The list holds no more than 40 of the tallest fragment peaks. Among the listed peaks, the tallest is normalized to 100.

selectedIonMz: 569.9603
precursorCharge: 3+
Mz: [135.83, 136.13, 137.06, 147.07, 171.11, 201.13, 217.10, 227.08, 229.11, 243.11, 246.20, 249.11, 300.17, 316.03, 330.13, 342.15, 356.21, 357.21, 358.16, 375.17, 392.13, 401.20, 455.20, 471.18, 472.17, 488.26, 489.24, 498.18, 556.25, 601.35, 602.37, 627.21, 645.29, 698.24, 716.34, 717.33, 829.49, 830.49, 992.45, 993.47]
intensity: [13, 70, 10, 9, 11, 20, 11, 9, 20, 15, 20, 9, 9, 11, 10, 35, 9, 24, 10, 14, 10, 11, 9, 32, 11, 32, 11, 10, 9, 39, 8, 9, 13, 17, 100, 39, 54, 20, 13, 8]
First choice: TDLADEAYLDLLEVK
Reliability: 0.99
Alternatives: none close
Modified residues: none
Molecular formula: C76H122N16O28
Calculated monoisotopic mass: 1706.8614 Da
Precursor error: -1.4 ppm
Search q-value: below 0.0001
Protein's organism: Trichodesmium erythraeum
Precursor neutral mass: 1706.859 Da
Residues the ladder does not order: T1-D2, D5-E6, A7-Y8
Labelled peaks: {"136.13": "Y immonium", "147.07": "y1", "217.10": "b2", "229.11": "y2-NH3", "246.20": "y2", "330.13": "b3", "357.21": "y3-H2O", "375.17": "y3", "401.20": "b4", "488.26": "y4", "489.24": "y4 13C", "498.18": "b5-H2O", "601.35": "y5", "602.37": "y5 13C", "627.21": "b6-H2O", "645.29": "b6", "698.24": "b7-H2O", "716.34": "b7 or y6", "829.49": "y7", "830.49": "y7 13C", "992.45": "b9", "993.47": "b9 13C"}

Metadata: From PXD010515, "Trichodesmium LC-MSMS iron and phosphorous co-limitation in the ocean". Species sampled: Trichodesmium erythraeum IMS101. Recorded for this sample: strain: IMS101. Cleavage enzyme: trypsin. Data were collected on Orbitrap Fusion. Fragment m/z values are accurate only to about 0.5.